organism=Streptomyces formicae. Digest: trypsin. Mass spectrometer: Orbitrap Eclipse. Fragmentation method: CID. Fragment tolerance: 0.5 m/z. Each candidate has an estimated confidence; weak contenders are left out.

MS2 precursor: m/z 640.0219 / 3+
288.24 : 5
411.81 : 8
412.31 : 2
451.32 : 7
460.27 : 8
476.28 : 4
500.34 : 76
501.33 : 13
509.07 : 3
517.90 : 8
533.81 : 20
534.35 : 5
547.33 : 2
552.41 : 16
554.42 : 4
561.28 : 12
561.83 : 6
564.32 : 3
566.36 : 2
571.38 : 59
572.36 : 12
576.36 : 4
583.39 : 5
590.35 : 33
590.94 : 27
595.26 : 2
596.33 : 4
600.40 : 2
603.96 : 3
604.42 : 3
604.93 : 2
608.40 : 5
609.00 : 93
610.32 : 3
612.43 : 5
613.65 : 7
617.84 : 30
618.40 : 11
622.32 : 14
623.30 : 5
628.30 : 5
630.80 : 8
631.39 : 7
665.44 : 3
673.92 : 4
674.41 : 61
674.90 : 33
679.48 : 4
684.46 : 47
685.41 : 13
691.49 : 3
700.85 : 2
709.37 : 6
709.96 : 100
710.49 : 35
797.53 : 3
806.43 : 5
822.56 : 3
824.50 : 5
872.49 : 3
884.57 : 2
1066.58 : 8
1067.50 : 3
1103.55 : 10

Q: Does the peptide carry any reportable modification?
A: Yes; a TMTpro tag on the N-terminus.

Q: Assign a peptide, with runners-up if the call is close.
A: {"[TMTpro]-ASDIDLDSLLAPDIR": 0.99}

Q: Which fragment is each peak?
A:
288.24	y(2)
500.34	y(4)
501.33	y(4) iso1
517.90	b(7)++
552.41	b(8)-H2O++
561.28	b(8)++
571.38	y(5)
572.36	y(5) iso1
609.00	b(9)-H2O++
617.84	b(9)++
674.41	b(10)++
684.46	y(6)
685.41	y(6) iso1
691.49	b(4)
709.96	b(11)++
797.53	y(7)
806.43	b(5)
872.49	b(14)++
884.57	y(8)
1103.55	b(8)-H2O

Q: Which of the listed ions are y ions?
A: y2, y4, y5, y6, y7 and y8.